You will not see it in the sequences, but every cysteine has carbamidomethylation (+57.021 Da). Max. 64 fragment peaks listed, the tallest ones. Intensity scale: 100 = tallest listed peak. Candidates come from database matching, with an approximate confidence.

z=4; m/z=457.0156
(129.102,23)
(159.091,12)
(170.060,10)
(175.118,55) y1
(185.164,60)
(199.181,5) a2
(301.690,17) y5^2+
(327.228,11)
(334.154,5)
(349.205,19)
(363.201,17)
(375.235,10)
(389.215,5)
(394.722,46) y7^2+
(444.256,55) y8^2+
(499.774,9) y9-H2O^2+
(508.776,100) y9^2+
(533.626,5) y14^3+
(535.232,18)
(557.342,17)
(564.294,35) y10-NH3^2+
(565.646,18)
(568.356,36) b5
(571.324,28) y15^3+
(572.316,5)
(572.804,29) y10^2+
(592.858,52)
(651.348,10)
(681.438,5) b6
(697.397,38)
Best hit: LLRGQLQEVADRLASR (confidence 99%)
Mods: none; Elemental formula: C77H137N27O24; Theoretical neutral mass: 1824.0330 Da; Precursor mass error: +0.2 ppm; Matched intensity: 56%; Cleavages seen: 9 of 15; Protein's organism: Pseudomonas putida; Precursor neutral mass: 1824.033 Da

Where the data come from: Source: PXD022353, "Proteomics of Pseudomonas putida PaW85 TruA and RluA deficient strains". organism=Pseudomonas putida KT2440. Experimental condition: strain: PaW85 (KT2440 isogenic); material: whole cells; genotype: truA deletion; medium: M9 glucose + casamino acids; time: mid-log phase. The proteins had been digested by trypsin. Instrument of acquisition: LTQ Orbitrap XL.